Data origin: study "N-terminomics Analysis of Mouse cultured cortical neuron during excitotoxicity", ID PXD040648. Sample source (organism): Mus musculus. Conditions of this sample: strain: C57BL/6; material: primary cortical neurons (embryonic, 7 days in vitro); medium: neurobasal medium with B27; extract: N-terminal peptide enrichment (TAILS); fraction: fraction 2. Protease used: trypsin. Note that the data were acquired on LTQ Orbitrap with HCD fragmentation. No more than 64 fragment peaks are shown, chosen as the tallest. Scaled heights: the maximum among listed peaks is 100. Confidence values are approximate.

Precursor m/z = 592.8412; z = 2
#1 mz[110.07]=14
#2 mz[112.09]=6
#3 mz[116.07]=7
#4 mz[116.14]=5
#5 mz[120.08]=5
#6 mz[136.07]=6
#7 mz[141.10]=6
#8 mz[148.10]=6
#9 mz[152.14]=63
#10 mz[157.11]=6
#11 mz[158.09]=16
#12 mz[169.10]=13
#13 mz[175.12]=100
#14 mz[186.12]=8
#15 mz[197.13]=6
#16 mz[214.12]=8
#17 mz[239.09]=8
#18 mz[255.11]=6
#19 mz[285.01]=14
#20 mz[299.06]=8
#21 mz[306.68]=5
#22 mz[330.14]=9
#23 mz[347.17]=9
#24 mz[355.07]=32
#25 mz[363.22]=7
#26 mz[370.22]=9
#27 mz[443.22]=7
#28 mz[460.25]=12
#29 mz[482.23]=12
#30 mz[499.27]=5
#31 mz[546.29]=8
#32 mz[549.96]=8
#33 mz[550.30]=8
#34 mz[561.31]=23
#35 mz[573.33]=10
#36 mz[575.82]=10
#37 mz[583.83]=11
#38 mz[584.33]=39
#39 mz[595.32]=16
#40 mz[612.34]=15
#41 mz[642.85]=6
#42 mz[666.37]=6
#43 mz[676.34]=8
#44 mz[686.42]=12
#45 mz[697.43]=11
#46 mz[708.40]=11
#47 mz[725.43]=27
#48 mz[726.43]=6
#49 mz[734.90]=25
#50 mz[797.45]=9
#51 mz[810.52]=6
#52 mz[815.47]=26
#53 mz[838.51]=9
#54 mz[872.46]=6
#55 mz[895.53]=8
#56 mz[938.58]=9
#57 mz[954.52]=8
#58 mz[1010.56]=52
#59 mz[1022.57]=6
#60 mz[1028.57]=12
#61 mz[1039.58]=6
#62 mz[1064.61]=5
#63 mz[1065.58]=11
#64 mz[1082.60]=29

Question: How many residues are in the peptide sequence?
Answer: 10 residues long.

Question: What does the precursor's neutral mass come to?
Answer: 1183.668 Da, found by subtracting 1.00728 from the m/z and multiplying the difference by 2.

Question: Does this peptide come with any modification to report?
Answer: Yes, this peptide carries dimethylation on the N-terminus.

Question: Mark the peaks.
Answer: {"175.12": "y1", "347.17": "y3", "460.25": "y4", "573.33": "y5", "686.42": "y6", "815.47": "y7", "214.12": "b2", "370.22": "b3", "499.27": "b4", "612.34": "b5", "306.68": "b5(2+)", "725.43": "b6", "363.22": "b6(2+)", "838.51": "b7", "895.53": "b8", "1010.56": "b9", "157.11": "y1-H2O", "158.09": "y1-NH3", "330.14": "y3-NH3", "443.22": "y4-NH3", "797.45": "y7-H2O", "1082.60": "y9-NH3", "482.23": "b4-NH3", "595.32": "b5-NH3", "708.40": "b6-NH3", "186.12": "a2", "697.43": "a6", "810.52": "a7", "583.83": "prec-H2O(2+)", "584.33": "prec-NH3(2+)", "112.09": "Imm-R-NH3"}

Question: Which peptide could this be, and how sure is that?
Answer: (me2)-GQRELIIGDR
Certainty: fairly confident

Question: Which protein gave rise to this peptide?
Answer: ATP synthase F(1) complex subunit alpha, mitochondrial (Atp5f1a, Q03265), residues 205 to 214 (other genes whose proteins hold it: 1).

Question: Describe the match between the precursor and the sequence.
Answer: Using the theoretical m/z of 592.8409, one obtains an error of +0.4 ppm.

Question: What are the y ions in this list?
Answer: y1, y3, y4, y5, y6 and y7.

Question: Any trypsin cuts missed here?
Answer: 1 (after R3).